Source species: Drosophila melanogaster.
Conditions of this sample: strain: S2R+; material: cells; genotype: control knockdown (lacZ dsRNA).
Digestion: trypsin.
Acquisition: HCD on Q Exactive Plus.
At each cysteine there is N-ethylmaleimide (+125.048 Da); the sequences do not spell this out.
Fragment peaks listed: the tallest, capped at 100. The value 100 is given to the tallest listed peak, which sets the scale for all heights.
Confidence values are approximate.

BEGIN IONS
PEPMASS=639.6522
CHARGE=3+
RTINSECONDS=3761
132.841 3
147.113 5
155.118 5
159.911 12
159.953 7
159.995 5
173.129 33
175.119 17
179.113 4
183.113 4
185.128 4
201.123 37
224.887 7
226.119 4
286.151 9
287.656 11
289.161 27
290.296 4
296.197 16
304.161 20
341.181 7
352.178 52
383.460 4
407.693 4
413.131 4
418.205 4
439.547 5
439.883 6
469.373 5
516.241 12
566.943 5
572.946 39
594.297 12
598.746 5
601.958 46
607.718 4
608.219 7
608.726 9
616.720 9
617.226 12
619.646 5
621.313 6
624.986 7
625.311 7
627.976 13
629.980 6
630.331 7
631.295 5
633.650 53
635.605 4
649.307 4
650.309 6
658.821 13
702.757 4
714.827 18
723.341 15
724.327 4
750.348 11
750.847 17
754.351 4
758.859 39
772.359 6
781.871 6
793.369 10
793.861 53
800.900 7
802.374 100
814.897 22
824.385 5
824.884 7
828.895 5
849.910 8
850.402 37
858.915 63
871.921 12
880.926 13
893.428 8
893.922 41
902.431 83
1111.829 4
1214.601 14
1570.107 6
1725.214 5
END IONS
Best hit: LSLSAEEQAREERENR
P(correct): 99%
Runners-up: none close
Mods: none; Molecular formula: C76H129N27O31; Theoretical neutral mass: 1915.9348 Da; Mass error: -0.0 ppm; Backbone bonds with an ion: 12 of 15; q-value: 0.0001; Precursor neutral mass: 1915.935 Da
Fragment annotation: 173.129 -> a2; 175.119 -> y1; 183.113 -> b2-H2O; 201.123 -> b2; 286.151 -> int. RE; 287.656 -> y4²⁺; 289.161 -> y2; 296.197 -> b3-H2O; 352.178 -> y5²⁺; 407.693 -> y6-H2O²⁺; 418.205 -> y3; 572.946 -> y14³⁺; 594.297 -> y9²⁺; 601.958 -> y15³⁺; 633.650 -> p-H2O³⁺; 650.309 -> y10-NH3²⁺; 658.821 -> y10²⁺; 714.827 -> y11-NH3²⁺; 723.341 -> y11²⁺; 750.348 -> y12-NH3²⁺; 750.847 -> y12-NH3²⁺+i; 758.859 -> y12²⁺; 793.369 -> y13-H2O²⁺; 793.861 -> y13-NH3²⁺; 802.374 -> y13²⁺; 814.897 -> b14²⁺; 849.910 -> y14-H2O²⁺; 850.402 -> y14-NH3²⁺; 858.915 -> y14²⁺; 871.921 -> b15²⁺; 893.428 -> y15-H2O²⁺; 893.922 -> y15-NH3²⁺; 902.431 -> y15²⁺; 1214.601 -> b11